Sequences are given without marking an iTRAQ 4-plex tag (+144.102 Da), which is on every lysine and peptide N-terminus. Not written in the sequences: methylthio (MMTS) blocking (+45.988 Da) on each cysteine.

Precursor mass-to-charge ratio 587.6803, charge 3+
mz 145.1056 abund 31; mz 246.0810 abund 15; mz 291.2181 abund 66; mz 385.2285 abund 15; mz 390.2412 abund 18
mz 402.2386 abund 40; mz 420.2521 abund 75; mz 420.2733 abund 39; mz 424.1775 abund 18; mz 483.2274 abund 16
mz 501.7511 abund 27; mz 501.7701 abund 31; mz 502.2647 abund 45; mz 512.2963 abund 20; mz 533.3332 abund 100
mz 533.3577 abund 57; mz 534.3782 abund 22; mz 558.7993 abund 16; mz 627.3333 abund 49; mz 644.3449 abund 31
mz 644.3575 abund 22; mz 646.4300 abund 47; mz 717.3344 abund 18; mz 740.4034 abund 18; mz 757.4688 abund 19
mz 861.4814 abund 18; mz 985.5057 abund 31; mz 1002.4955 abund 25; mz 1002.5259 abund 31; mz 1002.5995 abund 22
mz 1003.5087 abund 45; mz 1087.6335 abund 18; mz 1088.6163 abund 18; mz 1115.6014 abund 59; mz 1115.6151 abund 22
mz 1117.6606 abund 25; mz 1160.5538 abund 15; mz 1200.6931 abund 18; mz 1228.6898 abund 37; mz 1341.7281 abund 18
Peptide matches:
- LDRDLMNLILEK | 99%
Calculated monoisotopic mass: 1760.0110 Da
Precursor error: +4.6 ppm
Matched intensity: 51%
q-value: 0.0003
Measured neutral mass: 1760.019 Da
Stretches of unproven order: L1-D4, L5-N7
Marked peaks:
291.2181 → y1
420.2521 → y2
501.7701 → b7++
512.2963 → b3-NH3
533.3332 → y3
627.3333 → b4-NH3
644.3449 → b4
646.4300 → y4
740.4034 → b5-NH3
985.5057 → b7-NH3
1002.5259 → b7
1115.6014 → b8
1117.6606 → y8
1200.6931 → a9
1228.6898 → b9

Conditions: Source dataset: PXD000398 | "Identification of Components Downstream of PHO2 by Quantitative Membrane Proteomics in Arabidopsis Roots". The sample derives from Arabidopsis thaliana. Experimental condition: material: root; fraction: SCX fraction 48. Protease: trypsin. What were the spectra measured on? TripleTOF 5600.